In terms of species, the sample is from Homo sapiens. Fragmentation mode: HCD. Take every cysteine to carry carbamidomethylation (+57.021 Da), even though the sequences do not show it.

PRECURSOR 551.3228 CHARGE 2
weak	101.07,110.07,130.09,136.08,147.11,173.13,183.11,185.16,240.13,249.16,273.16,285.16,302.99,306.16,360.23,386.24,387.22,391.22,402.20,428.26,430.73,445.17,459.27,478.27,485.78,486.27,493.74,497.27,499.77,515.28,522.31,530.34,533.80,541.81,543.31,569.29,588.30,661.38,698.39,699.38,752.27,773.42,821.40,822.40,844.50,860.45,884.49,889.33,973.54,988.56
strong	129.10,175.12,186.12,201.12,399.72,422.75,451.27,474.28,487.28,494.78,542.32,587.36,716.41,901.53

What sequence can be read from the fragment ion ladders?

Precursor m/z 551.3228 at 2+ works out to 1100.631 Da neutral mass.

y series (read from the C-terminus; start 19.018, water plus a proton):
y1 147.11: +128.09 = K
y3 360.23: +213.12 = a gap, perhaps G + R, or N + V
y4 474.28: +114.05 = N
y5 587.36: +113.08 = L/I
y6 716.41: +129.05 = E
y7 844.50: +128.09 = K
y8 901.53: +57.03 = G
y9 988.56: +87.03 = S
Taking the last y ion from MH+ leaves 113.08 = L/I

b series, N-terminal end first, starting from the mass of a proton (1.007):
b2 201.12: +200.11 = a gap, perhaps L/I + S, or T + V
b4 386.24: +185.12 = a gap, perhaps G + K
b5 515.28: +129.04 = E

Putting the steps together: LSGKELN(213.12 Da)K. This is not a full sequence. Each L may be isoleucine.

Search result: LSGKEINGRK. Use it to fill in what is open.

213.12 = GR (calculated 213.123)
The peptide's calculated mass is 1100.630 Da.

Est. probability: 99%
Explained peaks:
| m/z | ion |
|---|---|
| 494.78 | y9++ |
| 129.10 | y1-H2O |
| 716.41 | y6 |
| 451.27 | y8++ |
| 587.36 | y5 |
| 186.12 | int. GK |
| 542.32 | prec-H2O++ |
| 901.53 | y8 |
| 201.12 | b2 |
| 474.28 | y4 |
| 422.75 | y7++ |
| 515.28 | b5 |
| 988.56 | y9 |
| 173.13 | a2 |
| 273.16 | int. SGK |
| 147.11 | y1 |
| 486.27 | y9-NH3++ |
| 240.13 | b3-H2O |
| 360.23 | y3 |
| 478.27 | b9++ |
| 130.09 | y1-NH3 |
| 485.78 | y9-H2O++ |
| 386.24 | b4 |
| 391.22 | b8-H2O++ |
| 698.39 | y6-H2O |
| 699.38 | y6-NH3 |
| 285.16 | int. ING |
| 497.27 | b5-H2O |
| 402.20 | int. SGKE |
| 183.11 | b2-H2O |
| 844.50 | y7 |
| 884.49 | y8-NH3 |